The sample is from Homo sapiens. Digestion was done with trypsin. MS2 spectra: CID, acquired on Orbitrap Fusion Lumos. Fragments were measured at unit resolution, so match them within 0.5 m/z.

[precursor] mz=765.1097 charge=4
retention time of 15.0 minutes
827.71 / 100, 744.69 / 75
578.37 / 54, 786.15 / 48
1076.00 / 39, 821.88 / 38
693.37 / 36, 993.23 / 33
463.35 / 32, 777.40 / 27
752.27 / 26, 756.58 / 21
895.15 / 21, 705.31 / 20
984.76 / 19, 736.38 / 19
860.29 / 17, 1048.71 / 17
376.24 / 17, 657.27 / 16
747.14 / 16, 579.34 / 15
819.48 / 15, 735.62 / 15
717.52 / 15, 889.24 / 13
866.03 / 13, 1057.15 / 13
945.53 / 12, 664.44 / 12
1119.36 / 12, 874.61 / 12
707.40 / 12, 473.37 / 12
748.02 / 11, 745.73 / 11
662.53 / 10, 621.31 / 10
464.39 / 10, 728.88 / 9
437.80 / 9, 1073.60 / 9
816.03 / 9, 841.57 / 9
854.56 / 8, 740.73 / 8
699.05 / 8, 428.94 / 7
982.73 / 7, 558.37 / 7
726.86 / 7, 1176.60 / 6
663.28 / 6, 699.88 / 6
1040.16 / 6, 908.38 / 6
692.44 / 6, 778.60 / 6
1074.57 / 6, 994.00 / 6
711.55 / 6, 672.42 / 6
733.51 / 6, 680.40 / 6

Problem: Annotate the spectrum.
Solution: y1 +K[TMT6plex] (376.24) | y2 +S (463.35) | y3 +D (578.37) | y4 +E (707.40) | y6 +SN (908.38) | y12++ (786.15) | y16++ (993.23) | y16+++ (662.53) | y17++ +Q (1057.15) | y17+++ (705.31) | b3 +[TMT6plex]-TLN (558.37) | b5 +GG (672.42) | b7 +SD (874.61) | b8 +A (945.53) | b9 +Q (1073.60) | b12++ +DGN (680.40) | b13++ +Q (744.69) | b17++ (982.73) | b20++ +GES (1119.36) | b13-H2O++ (735.62) | y2 isotope (464.39) | y3 isotope (579.34) | b9 isotope (1074.57)

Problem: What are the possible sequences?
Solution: [TMT6plex]-TLNGGSDAQDGNQPQHNGESNEDSK[TMT6plex]
Match confidence: almost certain, 99%

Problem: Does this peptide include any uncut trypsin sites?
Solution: No, none.

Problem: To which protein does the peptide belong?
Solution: PC4 and SFRS1-interacting protein (PSIP1, O75475), residues 477 to 501.

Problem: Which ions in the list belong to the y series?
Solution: y1, y2, y3, y4, y6, y12, y16 and y17.

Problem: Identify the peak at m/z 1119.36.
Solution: m/z 1119.36 is assigned as b20++, that is, the first 20 residues (TLNGGSDAQDGNQPQHNGES), charge 2+.